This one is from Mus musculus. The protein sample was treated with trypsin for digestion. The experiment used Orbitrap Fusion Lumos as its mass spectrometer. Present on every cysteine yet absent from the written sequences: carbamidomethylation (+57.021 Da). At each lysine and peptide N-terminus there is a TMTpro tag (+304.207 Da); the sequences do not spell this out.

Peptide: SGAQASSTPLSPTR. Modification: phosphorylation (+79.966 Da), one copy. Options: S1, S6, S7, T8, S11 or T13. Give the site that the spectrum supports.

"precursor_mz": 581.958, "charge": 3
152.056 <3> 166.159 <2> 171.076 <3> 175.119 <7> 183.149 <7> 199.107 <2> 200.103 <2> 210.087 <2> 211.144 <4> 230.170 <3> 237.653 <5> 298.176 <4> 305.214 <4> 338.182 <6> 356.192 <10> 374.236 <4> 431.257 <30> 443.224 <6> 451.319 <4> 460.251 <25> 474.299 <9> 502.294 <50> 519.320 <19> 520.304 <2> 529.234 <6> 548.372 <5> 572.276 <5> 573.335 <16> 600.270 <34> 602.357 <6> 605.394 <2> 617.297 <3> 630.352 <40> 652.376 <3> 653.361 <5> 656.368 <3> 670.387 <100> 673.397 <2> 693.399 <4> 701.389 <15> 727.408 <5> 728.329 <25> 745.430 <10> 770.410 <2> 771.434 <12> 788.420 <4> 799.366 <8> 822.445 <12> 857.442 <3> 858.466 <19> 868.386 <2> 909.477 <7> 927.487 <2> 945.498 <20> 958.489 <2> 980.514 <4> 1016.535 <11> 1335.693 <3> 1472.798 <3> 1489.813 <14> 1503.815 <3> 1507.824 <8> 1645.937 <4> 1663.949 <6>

Result: site S1, S[+79.9663]GAQASSTPLSPTR. When tested against b(3)+ at 600.270, b(4)+ at 728.329 and y(9)+ at 945.498, the placement at S1 holds and the placement at S6 does not. Localization to S1 is in line with b(3)+ at 600.270, b(4)+ at 728.329 and y(9)+ at 945.498; localization to S7 is not. The site that agrees with b(3)+ at 600.270, b(4)+ at 728.329 and y(9)+ at 945.498 is S1 and not T8.

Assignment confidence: 0.99
What each peak is: 670.387: y(6)+, 502.294: b(3)-H3PO4+, 630.352: b(4)-H3PO4+, 600.270: b(3)+, 431.257: b(2)-H3PO4+, 728.329: b(4)+, 460.251: y(4)+, 945.498: y(9)+, 858.466: y(8)+, 573.335: y(5)+, 701.389: b(5)-H3PO4+, 771.434: y(7)+, 1016.535: y(10)+, 356.192: y(3)-NH3+, 799.366: b(5)+, 183.149: internal PL-CO, 175.119: y(1)+, 443.224: y(4)-NH3+, 529.234: b(2)+, 653.361: y(6)-NH3+, 572.276: a(3)+, 211.144: internal PL, 305.214: whole tag, 788.420: b(6)-H3PO4+, 298.176: internal PLS, 652.376: y(6)-H2O+, 868.386: b(6)-H2O+, 200.103: internal AQ, 199.107: internal TP, 927.487: y(9)-H2O+